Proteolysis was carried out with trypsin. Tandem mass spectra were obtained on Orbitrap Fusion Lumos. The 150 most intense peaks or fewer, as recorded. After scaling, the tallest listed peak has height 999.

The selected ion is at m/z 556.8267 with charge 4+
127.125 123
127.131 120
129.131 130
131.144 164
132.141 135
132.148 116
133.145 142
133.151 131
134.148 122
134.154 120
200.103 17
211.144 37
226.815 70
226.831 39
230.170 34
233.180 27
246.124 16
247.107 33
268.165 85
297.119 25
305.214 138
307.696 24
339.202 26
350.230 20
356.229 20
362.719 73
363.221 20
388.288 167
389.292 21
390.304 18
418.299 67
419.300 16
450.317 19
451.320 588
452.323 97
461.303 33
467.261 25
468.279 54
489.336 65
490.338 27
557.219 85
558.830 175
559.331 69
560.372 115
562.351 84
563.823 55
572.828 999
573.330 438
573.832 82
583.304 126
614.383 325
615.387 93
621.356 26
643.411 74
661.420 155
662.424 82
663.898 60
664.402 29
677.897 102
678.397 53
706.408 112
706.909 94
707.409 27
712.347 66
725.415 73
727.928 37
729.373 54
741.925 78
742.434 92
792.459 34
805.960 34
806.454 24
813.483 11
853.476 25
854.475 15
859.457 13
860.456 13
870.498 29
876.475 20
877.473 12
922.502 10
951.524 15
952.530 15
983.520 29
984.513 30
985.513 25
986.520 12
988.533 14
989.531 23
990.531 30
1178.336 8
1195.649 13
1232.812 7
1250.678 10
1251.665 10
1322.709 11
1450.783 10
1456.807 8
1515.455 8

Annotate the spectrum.
572.828 (b4 2+), 451.320 (y1), 573.330 (b4 2+ isotope), 614.383 (y2), 131.144 (tag reporter), 133.145 (tag reporter), 305.214 (cleaved tag), 132.141 (tag reporter), 133.151 (tag reporter), 129.131 (tag reporter), 583.304 (b2), 127.125 (tag reporter), 134.148 (tag reporter), 134.154 (tag reporter), 127.131 (tag reporter), 132.148 (tag reporter), 706.408 (b7 2+), 677.897 (b6 2+), 452.323 (y1 isotope), 706.909 (b7 2+ isotope), 615.387 (y2 isotope), 742.434 (b8 2+ isotope), 268.165 (internal PLG), 562.351 (internal EK(tmtpro)), 573.832 (b4 2+ 2nd isotope), 741.925 (b8 2+), 725.415 (y3-NH3), 712.347 (b3), 563.823 (b4-H2O 2+), 468.279 (b1), 678.397 (b6 2+ isotope), 211.144 (internal PL), 805.960 (b9 2+), 870.498 (y5), 707.409 (b7 2+ 2nd isotope), 621.356 (b5 2+), 339.202 (internal PLGA), 853.476 (y5-NH3), 467.261 (internal PLGAQ), 806.454 (b9 2+ isotope), 307.696 (y2 2+), 200.103 (internal AQ), 854.475 (y5-NH3 isotope), 813.483 (y4)

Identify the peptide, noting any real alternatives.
{"(tmtpro)-YDEK(tmtpro)PLGAQYK(tmtpro)": "near certain"}

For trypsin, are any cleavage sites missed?
No site was missed.

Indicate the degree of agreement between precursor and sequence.
Theoretical m/z = 556.8253, thus error = +2.5 ppm.

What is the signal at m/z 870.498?
The signal at m/z 870.498 corresponds to y5, namely the last 5 residues (GAQYK), charge 1+.